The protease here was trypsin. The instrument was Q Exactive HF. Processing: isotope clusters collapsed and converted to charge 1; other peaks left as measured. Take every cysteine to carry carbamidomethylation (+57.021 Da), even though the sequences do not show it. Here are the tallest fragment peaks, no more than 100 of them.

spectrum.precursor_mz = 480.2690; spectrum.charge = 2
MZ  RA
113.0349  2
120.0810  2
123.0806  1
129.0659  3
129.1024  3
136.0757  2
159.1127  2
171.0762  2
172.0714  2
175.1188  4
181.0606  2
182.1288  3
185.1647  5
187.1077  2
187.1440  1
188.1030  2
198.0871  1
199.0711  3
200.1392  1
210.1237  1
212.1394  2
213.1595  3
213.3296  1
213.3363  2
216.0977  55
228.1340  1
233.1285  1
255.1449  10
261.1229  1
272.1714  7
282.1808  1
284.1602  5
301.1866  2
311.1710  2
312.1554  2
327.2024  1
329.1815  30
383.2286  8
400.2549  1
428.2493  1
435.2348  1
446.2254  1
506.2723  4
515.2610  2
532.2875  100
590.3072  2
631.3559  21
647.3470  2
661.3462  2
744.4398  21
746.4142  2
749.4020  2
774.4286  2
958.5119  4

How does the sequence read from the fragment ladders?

With a charge of 2+, the precursor at m/z 480.2690 amounts to 958.523 Da as a neutral molecule.

In the y series, reading runs from the C-terminus and begins at water plus a proton (19.018):
y1 175.1188: +156.1010 = R
y2 272.1714: +97.0526 = P
y3 435.2348: +163.0634 = Y
y4 532.2875: +97.0527 = P
y5 631.3559: +99.0684 = V
y6 744.4398: +113.0839 = L/I
From the final y ion to the full peptide (MH+): 215.09 = tentatively N + T, or Q + S, order unknown

b ions: N-terminus first, starting mass one proton (1.007):
b2 216.0977: +215.0904 = tentatively N + T, or Q + S, order unknown
b3 329.1815: +113.0838 = L/I
b4 428.2493: +99.0678 = V

These steps get as far as <gap 215.0904>LVPYPR, leaving the gaps open. I and L are not distinguished.

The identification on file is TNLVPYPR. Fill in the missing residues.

215.0904: TN, 215.091 by calculation
Whole peptide: calculated 958.524 Da, measured 958.523.

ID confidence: 99%
Explained peaks: 532.2875 is y4; 216.0977 is b2; 329.1815 is b3; 744.4398 is y6; 631.3559 is y5; 255.1449 is y2-17; 272.1714 is y2; 185.1647 is LV-28 internal; 175.1188 is y1; 199.0711 is b2-17; 213.1595 is LV internal; 188.1030 is a2; 515.2610 is y4-17; 301.1866 is a3; 136.0757 is imm Y; 312.1554 is b3-17; 311.1710 is b3-18; 233.1285 is PY-28 internal; 198.0871 is b2-18; 261.1229 is PY internal; 435.2348 is y3; 428.2493 is b4; 327.2024 is NLV internal; 228.1340 is NL internal; 200.1392 is NL-28 internal; 400.2549 is a4